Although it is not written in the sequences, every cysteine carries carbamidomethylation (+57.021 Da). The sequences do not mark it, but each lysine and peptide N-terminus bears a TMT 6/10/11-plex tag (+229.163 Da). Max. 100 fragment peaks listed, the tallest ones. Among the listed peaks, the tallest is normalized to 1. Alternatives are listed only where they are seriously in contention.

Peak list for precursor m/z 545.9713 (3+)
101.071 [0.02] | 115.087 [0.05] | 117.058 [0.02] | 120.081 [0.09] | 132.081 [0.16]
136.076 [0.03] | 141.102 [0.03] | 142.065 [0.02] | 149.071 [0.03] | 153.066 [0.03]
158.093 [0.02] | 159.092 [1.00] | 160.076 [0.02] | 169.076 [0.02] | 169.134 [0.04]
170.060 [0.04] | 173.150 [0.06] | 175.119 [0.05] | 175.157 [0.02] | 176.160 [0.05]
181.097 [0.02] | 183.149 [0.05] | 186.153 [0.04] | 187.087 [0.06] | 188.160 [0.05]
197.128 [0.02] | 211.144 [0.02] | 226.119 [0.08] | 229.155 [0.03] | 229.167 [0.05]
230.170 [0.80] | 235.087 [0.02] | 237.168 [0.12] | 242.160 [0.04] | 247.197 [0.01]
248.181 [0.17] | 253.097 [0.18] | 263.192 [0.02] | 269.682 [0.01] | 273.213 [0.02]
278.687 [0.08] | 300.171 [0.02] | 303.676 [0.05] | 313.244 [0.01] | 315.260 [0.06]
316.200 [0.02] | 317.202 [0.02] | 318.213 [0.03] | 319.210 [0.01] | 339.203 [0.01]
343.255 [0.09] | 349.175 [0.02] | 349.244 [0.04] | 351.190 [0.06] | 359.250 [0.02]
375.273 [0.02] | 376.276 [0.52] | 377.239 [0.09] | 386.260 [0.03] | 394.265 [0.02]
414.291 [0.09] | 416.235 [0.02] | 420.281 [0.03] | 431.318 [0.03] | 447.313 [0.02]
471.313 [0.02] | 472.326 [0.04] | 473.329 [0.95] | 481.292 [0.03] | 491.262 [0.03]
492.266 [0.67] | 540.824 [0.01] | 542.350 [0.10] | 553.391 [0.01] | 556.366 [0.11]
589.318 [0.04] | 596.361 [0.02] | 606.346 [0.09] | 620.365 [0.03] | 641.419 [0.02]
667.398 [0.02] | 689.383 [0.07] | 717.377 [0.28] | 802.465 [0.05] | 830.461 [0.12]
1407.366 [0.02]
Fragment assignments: 376.276 -> y1; 473.329 -> y2; 237.168 -> y2 2+; 620.365 -> y3; 377.239 -> b1; 492.266 -> b2; 589.318 -> b3; 717.377 -> b4; 830.461 -> b5; 359.250 -> y1-NH3; 556.366 -> y3-CH4SO; 349.244 -> a1; 689.383 -> a4; 802.465 -> a5; 226.119 -> internal PQ; 300.171 -> internal LW; 339.203 -> internal PQL; 101.071 -> imm(Q); 120.081 -> imm(F); 159.092 -> imm(W); 230.170 -> whole tag
Peptide candidates:
  FDPQLWM(+15.99)PK: 99%
Modified residues: oxidation on M7; Monoisotopic mass: 1634.8896 Da; Precursor error: +1.5 ppm; Backbone bonds with an ion: 8 of 8; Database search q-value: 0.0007; Protein: Major facilitator superfamily (MFS) profile domain-containing protein (EMIHUDRAFT_440685, R1FAZ1); Position in protein: 645-653; Order not fixed by the main ion series: none

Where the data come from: Biological source: Emiliania huxleyi. The proteins underwent trypsin digestion. Spectra were recorded on Q Exactive HF using HCD fragmentation.